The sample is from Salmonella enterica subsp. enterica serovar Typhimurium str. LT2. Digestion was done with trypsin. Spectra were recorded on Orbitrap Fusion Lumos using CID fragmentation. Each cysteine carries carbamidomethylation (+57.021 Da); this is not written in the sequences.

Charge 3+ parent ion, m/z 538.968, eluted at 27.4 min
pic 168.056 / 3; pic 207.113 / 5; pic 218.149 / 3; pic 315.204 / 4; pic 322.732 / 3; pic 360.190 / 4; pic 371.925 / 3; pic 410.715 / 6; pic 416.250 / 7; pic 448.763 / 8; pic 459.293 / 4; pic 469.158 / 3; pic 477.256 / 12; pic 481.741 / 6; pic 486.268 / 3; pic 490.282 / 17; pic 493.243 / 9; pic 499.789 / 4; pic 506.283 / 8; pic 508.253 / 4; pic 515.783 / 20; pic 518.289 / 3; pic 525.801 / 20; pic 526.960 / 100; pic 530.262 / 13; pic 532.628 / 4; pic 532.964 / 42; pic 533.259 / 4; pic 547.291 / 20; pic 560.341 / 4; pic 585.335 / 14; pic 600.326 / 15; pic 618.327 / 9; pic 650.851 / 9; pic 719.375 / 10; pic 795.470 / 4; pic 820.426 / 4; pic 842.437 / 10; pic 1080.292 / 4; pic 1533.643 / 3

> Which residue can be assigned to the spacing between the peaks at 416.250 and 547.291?
The gap equals 131.041 and corresponds to methionine (M), which has a residue mass of 131.040.

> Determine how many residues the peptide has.
The peptide has 15 residues.

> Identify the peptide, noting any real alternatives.
1. RSEIVPLTTAMTPAK, 99%

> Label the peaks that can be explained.
* 218.149 = y2+
* 315.204 = y3+
* 360.190 = y7++
* 410.715 = y8++
* 416.250 = y4+
* 448.763 = b8++
* 486.268 = b4+
* 490.282 = b9-H2O++
* 515.783 = y10++
* 525.801 = b10-H2O++
* 530.262 = y5-NH3+
* 532.964 = p-H2O+++
* 547.291 = y5+
* 585.335 = b5+
* 600.326 = b11++
* 618.327 = y6+
* 650.851 = b12++
* 719.375 = y7+
* 795.470 = b7+
* 820.426 = y8+

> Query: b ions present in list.
b4, b5, b7, b8, b11 and b12.

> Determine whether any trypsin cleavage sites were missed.
1 in total, after R1.

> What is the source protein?
Propanediol dehydratase large subunit (pduC, P37450, Salmonella typhimurium), residues 98 to 112; it is shared, with other genes numbering 8.